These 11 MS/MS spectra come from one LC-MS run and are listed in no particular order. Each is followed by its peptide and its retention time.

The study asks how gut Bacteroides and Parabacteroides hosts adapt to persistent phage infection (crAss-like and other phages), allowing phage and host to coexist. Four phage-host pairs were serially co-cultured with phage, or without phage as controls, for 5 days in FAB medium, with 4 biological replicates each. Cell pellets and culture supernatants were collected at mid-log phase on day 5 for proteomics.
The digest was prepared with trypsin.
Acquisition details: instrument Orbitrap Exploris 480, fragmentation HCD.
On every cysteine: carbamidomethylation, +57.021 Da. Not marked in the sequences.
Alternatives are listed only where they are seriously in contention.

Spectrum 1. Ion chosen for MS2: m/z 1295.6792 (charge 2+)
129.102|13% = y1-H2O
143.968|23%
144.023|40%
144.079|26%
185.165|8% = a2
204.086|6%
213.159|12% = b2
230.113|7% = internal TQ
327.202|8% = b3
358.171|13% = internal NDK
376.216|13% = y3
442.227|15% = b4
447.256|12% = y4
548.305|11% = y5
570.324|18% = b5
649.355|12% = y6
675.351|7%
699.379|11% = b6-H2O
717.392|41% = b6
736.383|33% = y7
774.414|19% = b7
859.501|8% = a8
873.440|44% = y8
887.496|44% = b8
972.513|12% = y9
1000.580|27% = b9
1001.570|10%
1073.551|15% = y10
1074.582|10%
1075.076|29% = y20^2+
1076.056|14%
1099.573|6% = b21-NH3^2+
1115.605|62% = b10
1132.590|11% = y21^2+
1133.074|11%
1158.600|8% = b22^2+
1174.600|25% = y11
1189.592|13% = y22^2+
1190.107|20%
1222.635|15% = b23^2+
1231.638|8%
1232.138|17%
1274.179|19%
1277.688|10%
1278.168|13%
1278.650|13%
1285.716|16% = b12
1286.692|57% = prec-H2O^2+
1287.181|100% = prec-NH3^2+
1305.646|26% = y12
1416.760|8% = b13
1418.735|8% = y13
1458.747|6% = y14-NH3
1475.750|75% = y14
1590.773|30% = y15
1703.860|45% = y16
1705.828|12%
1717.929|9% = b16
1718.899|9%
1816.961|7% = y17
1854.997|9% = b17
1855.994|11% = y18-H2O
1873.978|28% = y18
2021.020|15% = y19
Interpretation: VLNDKFGILDGLMTTVHSTTATQK, firm
RT (min): 100.2

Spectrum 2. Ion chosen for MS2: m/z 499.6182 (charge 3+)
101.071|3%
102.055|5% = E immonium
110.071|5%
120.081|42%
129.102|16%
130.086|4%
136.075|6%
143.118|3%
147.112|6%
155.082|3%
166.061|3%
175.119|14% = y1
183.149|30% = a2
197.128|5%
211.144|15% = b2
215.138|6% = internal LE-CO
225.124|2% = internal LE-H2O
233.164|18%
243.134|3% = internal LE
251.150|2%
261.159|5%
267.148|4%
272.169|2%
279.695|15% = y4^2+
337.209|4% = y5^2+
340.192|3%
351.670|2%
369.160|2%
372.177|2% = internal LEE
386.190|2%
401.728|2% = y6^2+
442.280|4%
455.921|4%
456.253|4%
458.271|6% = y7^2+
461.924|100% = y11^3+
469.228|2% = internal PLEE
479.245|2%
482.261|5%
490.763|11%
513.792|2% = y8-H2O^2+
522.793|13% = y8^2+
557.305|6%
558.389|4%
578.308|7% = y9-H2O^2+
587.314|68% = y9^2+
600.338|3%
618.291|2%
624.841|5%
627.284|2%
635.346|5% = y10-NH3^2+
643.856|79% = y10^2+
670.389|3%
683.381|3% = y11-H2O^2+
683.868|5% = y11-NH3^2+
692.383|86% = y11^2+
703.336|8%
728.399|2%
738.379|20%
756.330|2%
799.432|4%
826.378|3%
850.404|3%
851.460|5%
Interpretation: IPLEEIEDVKRR, firm
RT (min): 51.2

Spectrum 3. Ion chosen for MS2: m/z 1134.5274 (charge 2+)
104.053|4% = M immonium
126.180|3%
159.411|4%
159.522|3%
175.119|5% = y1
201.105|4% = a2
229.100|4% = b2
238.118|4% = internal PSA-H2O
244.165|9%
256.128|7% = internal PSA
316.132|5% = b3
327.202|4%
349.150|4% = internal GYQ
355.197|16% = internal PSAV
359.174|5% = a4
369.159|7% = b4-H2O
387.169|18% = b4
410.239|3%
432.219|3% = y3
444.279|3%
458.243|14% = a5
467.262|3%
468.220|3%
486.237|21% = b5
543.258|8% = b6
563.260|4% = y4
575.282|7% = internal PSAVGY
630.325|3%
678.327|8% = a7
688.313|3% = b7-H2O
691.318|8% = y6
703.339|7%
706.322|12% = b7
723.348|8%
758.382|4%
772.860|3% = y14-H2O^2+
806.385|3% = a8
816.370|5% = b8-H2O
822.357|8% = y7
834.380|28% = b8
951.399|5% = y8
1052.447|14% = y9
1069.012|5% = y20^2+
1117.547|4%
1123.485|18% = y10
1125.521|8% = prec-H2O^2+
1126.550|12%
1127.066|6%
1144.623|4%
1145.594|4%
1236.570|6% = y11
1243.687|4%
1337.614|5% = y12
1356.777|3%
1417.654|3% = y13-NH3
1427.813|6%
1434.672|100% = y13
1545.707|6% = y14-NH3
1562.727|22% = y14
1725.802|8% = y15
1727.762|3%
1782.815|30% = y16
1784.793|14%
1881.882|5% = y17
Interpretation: MPSAVGYQPTLATEMGAMQER, firm
Looks chimeric with: LGMNGQQIALVLDKQTDSLPK/2 at m/z 1135.11, with y2 (244.165) | y4 (444.279) | y10 (1144.623) | y11 (1243.687) | y12 (1356.777) | y13 (1427.813)
RT (min): 83.7

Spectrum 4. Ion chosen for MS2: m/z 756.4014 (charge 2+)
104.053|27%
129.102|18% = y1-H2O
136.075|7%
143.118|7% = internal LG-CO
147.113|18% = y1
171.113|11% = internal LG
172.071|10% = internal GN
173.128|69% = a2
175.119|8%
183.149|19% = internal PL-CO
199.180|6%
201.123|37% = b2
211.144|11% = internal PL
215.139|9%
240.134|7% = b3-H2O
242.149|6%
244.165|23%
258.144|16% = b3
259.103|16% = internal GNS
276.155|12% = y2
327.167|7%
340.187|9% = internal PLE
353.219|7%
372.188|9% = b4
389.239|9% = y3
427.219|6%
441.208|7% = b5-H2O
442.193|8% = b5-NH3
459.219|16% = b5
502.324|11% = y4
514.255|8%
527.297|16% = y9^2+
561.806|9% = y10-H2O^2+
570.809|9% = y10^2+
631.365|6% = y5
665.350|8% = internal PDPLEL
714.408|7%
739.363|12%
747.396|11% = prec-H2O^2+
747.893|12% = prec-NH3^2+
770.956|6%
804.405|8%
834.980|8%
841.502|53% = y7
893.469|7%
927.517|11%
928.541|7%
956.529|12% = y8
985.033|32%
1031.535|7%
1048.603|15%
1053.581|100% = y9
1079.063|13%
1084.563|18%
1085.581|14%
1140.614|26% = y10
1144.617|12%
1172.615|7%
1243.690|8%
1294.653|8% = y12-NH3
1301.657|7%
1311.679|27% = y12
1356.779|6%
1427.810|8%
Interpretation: SLGNSPDPLELIEK, firm
RT (min): 91.2

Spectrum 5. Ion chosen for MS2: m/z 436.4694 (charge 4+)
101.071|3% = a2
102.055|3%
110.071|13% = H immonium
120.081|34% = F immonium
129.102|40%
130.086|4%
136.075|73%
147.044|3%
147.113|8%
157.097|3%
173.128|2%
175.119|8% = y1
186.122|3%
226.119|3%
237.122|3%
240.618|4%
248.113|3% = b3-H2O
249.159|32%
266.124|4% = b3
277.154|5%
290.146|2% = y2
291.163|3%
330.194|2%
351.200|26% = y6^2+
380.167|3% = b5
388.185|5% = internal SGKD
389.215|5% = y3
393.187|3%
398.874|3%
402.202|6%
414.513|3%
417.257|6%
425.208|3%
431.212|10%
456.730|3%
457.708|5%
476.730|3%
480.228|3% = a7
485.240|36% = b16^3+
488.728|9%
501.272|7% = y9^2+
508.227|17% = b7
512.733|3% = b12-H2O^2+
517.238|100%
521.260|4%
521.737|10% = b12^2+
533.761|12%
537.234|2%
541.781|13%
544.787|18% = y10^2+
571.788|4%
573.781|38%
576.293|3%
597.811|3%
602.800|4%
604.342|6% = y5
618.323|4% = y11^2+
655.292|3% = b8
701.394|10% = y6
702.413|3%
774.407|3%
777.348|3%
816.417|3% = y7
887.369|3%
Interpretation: GAHGGGAFSGKDPSKVDR, firm
RT (min): 34.6

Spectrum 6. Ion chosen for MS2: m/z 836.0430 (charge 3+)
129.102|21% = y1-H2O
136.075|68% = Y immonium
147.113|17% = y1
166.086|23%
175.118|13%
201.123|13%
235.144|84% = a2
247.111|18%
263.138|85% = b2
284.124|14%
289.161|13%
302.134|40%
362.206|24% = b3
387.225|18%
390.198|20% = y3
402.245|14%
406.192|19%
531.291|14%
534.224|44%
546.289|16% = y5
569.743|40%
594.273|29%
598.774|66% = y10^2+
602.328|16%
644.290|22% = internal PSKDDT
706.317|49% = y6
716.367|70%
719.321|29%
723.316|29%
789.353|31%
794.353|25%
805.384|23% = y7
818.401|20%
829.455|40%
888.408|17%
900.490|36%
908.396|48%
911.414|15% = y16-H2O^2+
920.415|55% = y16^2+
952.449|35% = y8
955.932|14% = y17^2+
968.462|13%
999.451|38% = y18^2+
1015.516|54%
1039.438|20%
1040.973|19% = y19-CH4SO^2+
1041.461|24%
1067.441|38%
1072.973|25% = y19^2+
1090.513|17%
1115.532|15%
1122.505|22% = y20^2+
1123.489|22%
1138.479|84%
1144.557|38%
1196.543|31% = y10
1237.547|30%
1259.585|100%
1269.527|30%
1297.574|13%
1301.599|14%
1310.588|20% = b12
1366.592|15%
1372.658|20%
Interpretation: YVVM(ox)SAPSKDDTPM(ox)FVCGVNEK, firm
RT (min): 67.5

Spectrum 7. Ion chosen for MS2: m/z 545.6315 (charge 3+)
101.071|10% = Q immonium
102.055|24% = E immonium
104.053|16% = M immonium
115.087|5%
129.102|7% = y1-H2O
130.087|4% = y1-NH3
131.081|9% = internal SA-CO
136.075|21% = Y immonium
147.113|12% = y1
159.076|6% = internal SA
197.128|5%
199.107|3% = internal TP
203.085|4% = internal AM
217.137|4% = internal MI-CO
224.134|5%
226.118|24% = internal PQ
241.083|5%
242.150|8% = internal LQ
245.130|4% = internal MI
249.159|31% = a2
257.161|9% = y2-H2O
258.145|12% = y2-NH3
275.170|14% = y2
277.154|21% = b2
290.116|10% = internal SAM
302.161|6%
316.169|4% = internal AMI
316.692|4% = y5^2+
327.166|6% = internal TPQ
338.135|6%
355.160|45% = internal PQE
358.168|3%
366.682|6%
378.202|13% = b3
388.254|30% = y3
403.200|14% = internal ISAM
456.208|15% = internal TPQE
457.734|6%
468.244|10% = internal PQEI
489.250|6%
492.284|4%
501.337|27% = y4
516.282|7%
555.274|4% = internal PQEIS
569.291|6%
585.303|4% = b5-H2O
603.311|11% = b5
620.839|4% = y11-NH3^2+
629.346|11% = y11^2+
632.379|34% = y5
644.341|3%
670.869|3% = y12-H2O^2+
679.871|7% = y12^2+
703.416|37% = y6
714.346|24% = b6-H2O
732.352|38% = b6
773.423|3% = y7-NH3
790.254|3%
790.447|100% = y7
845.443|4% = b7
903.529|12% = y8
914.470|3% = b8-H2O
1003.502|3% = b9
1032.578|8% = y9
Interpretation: LYTPQEISAMILQK, firm
RT (min): 102.4

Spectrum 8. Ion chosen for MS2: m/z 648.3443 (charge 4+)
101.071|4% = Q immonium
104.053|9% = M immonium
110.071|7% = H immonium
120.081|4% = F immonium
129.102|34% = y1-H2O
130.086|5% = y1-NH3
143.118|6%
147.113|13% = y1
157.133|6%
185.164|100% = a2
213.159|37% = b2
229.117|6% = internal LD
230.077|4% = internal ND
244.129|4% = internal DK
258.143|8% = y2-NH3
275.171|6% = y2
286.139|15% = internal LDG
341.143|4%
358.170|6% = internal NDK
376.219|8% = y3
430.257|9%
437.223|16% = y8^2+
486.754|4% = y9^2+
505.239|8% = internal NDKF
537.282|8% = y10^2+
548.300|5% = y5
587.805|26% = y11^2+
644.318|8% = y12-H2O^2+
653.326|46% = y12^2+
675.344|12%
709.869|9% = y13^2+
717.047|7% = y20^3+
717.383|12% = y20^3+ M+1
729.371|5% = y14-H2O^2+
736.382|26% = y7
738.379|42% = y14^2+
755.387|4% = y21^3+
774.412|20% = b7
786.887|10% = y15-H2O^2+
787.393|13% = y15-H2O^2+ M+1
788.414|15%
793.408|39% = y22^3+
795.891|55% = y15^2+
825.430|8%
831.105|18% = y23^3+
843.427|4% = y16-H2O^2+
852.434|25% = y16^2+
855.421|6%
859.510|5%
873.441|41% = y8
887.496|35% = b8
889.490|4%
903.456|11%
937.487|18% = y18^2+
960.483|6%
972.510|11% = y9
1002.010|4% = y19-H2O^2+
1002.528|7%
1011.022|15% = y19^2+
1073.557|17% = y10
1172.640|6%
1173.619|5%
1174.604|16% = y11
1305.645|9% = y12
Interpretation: VLNDKFGILDGLMTTVHSTTATQK, firm
RT (min): 103.8

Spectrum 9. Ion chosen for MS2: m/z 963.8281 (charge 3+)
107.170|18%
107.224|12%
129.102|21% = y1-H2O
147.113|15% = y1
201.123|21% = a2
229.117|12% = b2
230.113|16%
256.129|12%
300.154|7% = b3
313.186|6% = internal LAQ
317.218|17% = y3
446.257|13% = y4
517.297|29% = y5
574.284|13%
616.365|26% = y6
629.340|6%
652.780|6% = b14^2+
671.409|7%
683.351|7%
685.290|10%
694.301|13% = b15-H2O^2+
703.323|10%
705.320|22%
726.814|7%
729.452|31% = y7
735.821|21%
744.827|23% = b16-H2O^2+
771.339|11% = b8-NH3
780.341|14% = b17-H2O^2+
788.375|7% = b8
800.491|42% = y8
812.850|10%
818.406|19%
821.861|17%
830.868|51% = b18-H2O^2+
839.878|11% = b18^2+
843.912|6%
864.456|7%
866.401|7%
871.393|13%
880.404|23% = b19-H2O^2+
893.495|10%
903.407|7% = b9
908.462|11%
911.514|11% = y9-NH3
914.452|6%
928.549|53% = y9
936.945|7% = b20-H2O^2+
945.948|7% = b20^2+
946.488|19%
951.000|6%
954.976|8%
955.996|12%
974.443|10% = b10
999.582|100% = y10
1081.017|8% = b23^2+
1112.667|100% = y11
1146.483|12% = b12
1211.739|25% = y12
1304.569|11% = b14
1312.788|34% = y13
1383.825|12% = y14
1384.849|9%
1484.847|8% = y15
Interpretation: EVASKTGDDAGDGTTTATVLAQAIVAEGLK, firm
RT (min): 101.0

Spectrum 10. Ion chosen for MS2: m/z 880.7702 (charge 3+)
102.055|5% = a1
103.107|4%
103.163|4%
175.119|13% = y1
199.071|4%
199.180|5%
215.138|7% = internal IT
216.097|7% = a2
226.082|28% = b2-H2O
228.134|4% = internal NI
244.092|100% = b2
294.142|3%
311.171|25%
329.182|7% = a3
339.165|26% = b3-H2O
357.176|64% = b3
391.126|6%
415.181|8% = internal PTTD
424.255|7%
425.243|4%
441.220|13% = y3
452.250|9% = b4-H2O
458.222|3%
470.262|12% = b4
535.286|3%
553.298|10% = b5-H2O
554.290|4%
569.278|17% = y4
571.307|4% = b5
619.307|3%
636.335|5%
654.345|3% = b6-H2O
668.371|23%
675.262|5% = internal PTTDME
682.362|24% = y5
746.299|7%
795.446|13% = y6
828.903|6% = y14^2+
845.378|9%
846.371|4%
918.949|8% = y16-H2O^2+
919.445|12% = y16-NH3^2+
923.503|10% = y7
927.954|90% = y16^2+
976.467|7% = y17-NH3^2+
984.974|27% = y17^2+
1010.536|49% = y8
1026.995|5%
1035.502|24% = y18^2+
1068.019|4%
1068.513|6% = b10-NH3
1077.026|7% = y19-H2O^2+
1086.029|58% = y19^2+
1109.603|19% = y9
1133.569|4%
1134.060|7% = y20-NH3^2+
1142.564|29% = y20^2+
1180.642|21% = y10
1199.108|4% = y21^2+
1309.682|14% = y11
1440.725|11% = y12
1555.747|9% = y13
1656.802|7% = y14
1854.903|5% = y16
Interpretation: ENIITTNPTTDMEAVSQILQEHR, firm
RT (min): 104.1

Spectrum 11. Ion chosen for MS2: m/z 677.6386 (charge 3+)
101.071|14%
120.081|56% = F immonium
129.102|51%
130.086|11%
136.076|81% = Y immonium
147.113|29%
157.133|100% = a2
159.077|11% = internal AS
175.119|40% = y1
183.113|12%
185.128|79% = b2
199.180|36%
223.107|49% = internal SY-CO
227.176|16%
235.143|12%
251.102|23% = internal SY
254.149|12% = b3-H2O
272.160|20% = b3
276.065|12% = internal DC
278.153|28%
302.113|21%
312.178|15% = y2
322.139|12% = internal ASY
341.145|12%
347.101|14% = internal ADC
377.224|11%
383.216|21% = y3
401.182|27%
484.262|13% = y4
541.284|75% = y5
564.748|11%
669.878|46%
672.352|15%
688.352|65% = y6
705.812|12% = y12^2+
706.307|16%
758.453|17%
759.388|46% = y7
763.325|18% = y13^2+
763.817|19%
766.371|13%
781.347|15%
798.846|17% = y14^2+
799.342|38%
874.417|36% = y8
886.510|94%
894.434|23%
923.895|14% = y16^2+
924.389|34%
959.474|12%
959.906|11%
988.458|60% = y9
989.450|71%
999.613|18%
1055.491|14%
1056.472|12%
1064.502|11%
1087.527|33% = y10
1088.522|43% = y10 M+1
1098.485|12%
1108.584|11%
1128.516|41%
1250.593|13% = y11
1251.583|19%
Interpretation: LASYADCYVNDAFGTAHR, firm
RT (min): 69.8